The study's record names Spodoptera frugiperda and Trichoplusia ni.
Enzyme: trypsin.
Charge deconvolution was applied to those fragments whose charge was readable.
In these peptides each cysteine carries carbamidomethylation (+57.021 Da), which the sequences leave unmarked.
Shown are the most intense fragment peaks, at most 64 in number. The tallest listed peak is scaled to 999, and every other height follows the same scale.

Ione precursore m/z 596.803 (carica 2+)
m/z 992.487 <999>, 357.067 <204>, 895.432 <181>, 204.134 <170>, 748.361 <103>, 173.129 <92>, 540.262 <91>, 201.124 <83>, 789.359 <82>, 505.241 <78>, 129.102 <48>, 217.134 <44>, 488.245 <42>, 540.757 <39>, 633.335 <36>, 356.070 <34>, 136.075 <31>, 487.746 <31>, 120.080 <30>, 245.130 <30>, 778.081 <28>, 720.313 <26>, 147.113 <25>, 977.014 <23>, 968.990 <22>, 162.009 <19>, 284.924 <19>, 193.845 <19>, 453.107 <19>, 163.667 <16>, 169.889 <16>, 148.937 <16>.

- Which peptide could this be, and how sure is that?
  * LSPFDKWDGK	almost certain

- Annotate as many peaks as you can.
  992.49 is y8+, 895.43 is y7+, 204.13 is y2+, 748.36 is y6+, 173.13 is a2+, 540.26 is y9++, 201.12 is b2+, 789.36 is internal PFDKWD, 505.24 is y4+, 129.10 is y1-H2O+, 217.13 is internal PF-CO, 633.34 is y5+, 487.75 is y8-H2O++, 120.08 is imm F, 245.13 is internal PF, 147.11 is y1+

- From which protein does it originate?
  Aconitate hydratase, mitochondrial (LOC113494725, A0A7E5VL02, Trichoplusia ni), residues 574 to 583.

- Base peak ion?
  For m/z 992.487, the assignment is y8+: the last 8 residues (PFDKWDGK), charge 1+.